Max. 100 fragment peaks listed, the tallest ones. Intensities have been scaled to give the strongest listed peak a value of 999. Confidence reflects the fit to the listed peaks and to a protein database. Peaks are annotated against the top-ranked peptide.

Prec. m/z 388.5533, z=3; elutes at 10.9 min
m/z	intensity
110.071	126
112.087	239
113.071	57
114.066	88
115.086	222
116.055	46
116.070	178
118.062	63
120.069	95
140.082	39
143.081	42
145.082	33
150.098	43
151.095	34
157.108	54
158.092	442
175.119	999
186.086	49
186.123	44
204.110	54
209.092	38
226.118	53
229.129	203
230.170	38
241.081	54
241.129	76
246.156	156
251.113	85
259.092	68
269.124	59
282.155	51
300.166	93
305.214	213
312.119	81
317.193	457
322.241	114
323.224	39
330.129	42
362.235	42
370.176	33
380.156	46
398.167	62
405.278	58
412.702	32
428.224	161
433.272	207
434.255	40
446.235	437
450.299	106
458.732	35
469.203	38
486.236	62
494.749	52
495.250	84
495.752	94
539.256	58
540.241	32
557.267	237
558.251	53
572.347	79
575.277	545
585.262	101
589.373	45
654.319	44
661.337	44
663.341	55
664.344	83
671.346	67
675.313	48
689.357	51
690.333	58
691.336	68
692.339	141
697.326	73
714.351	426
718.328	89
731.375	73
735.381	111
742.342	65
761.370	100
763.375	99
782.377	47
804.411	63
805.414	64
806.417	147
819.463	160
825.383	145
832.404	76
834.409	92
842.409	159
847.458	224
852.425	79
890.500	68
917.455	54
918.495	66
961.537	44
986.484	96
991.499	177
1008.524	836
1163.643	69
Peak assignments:
m/z 112.09: Imm-R-NH3
m/z 115.09: int. AA-CO
m/z 143.08: int. AA
m/z 157.11: y1-H2O
m/z 158.09: y1-NH3
m/z 175.12: y1
m/z 229.13: y2-NH3
m/z 241.08: int. EE-H2O
m/z 246.16: y2
m/z 259.09: int. EE
m/z 300.17: y3-NH3
m/z 305.21: whole tag
m/z 312.12: int. EEA-H2O
m/z 317.19: y3
m/z 330.13: int. EEA
m/z 405.28: a1
m/z 428.22: y4-H2O
m/z 433.27: b1
m/z 446.24: y4
m/z 557.27: y5-H2O
m/z 558.25: y5-NH3
m/z 572.35: b2-NH3
m/z 575.28: y5
m/z 589.37: b2
m/z 714.35: y6-NH3
m/z 731.38: y6
m/z 819.46: a4
m/z 847.46: b4
m/z 890.50: a5
m/z 918.50: b5
m/z 1163.64: precursor
Ranking:
- (tmtpro)-QREEAAR (high, 99%)
Modifications: a TMTpro tag on the N-terminus | Elemental formula: C41[13C]7H83N15[15N]2O16 | Backbone bonds with an ion: 6 of 6 | Protein: 28 kDa heat- and acid-stable phosphoprotein (Pdap1, Q3UHX2) | Location: 149-155

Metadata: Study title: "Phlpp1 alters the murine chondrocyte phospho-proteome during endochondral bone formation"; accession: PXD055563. The sample comes from Mus musculus. Sample details: material: chondrocytes; extract: total protein (unenriched); fraction: 11. The protease here was trypsin. The instrument in this experiment was Orbitrap Fusion Lumos.